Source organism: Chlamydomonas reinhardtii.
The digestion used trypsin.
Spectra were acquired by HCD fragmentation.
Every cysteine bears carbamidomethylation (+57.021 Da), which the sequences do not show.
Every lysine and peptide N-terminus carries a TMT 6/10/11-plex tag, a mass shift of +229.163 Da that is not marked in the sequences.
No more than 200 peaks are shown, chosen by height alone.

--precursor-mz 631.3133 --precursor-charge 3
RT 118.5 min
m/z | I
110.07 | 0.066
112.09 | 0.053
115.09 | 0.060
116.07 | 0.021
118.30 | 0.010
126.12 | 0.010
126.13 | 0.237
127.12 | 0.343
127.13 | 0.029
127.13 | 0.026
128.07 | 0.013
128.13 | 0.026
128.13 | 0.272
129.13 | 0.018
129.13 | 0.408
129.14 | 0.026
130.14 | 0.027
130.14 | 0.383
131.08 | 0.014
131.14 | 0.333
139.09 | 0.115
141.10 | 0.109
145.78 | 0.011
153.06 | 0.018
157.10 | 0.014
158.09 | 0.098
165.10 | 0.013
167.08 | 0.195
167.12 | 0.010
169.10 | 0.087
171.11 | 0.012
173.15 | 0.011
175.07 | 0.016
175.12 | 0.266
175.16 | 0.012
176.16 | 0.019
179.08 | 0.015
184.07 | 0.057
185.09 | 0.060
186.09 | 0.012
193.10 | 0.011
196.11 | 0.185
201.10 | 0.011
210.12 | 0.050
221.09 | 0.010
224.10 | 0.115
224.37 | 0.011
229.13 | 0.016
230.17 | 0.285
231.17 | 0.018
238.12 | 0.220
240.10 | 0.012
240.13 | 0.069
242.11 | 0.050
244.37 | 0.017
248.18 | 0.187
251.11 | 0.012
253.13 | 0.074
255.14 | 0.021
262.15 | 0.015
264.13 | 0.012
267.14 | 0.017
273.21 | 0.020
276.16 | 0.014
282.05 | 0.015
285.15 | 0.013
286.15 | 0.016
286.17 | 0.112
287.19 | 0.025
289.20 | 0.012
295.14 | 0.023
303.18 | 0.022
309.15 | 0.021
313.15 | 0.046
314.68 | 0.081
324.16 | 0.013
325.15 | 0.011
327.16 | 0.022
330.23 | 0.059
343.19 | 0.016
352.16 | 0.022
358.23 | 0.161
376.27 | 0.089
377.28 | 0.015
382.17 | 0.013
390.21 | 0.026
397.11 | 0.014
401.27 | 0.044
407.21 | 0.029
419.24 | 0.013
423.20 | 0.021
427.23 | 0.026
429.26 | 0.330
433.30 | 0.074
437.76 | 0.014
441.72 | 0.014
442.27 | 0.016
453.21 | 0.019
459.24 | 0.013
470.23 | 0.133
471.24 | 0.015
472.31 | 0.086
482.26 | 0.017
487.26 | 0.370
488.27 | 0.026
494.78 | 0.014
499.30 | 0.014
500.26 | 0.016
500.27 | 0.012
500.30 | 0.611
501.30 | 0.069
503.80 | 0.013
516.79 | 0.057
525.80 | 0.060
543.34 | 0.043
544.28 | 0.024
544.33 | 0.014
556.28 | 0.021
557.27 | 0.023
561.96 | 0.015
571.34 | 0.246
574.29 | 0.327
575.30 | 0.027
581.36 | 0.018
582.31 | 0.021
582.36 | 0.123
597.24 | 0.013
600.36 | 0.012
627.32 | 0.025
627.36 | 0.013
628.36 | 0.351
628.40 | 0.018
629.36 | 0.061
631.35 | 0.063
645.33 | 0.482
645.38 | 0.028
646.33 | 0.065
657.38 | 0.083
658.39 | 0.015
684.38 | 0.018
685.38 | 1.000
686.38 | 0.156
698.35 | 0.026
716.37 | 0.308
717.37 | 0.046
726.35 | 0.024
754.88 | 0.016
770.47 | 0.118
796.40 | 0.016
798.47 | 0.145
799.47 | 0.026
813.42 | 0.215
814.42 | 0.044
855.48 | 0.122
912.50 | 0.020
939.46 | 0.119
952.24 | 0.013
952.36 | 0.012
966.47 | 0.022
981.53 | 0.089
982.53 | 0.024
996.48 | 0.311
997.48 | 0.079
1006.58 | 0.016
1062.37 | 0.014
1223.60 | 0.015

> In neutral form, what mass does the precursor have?
From (m/z − 1.00728) × 3 we get 1890.918 Da.

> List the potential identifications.
GAAAAGGLGGS[+79.9663]PAASPSGAR - 99%

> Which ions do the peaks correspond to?
ion	m/z
imm(R-NH3)	112.09
reporter	126.12
reporter	126.13
reporter	127.12
reporter	127.13
reporter	127.13
reporter	128.13
reporter	128.13
reporter	129.13
reporter	129.13
reporter	129.14
reporter	130.14
reporter	130.14
reporter	131.14
internal PA-CO	141.10
internal SP-CO	157.10
y1-NH3	158.09
internal SP-H2O	167.08
internal PA	169.10
internal GL	171.11
y1	175.12
internal SP	185.09
internal AGG	186.09
internal PSG-H2O	224.10
y2-NH3	229.13
tag ion	230.17
tag ion M+1	231.17
internal PAA	240.13
internal PSG	242.11
internal GGS[+79.9663]	282.05
internal AAAA	285.15
y3-NH3	286.15
b1	287.19
y3	303.18
internal PSGA	313.15
internal PAAS	327.16
a2	330.23
b2	358.23
y4	390.21
a3	401.27
y9^2	407.21
b3	429.26
y10-H3PO4^2	441.72
y5-NH3	470.23
y5-NH3 M+1	471.24
a4	472.31
y5	487.26
y5 M+1	488.27
b4	500.30
b4 M+1	501.30
a5	543.34
y6-H2O	556.28
y6-NH3	557.27
b5	571.34
y6	574.29
y6 M+1	575.30
a6	600.36
y7-H2O	627.32
b6	628.36
b6 M+1	629.36
y7	645.33
y7 M+1	646.33
a7	657.38
a7 M+1	658.39
b7	685.38
b7 M+1	686.38
y8-H2O	698.35
y8	716.37
y8 M+1	717.37
a8	770.47
b8	798.47
b8 M+1	799.47
y9	813.42
y9 M+1	814.42
b9	855.48
b10	912.50
y11-H3PO4	939.46
b11-H3PO4	981.53
y12-H3PO4	996.48
y12-H3PO4 M+1	997.48
y15-H3PO4	1223.60

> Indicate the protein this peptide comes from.
Uncharacterized protein (CHLRE_01g018750v5, A0A2K3E5X0), residues 737 to 756.

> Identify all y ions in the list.
y1, y3, y4, y5, y6, y7, y8 and y9.